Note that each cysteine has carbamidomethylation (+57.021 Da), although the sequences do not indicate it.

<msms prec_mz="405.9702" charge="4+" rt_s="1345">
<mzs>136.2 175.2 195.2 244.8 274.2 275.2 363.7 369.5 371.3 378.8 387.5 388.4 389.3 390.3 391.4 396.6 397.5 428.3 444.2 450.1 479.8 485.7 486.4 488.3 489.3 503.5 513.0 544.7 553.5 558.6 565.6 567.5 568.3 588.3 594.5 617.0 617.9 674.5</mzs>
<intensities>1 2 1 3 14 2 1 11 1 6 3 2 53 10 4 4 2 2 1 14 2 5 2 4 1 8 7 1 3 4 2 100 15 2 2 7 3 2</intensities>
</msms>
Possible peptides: no reliable match

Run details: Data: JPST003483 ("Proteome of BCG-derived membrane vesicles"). Species: Mycobacterium tuberculosis variant bovis BCG. The sample was digested using trypsin. Spectra were acquired on LTQ Orbitrap Velos Pro. The fragment scans are low resolution (about ±0.5 m/z).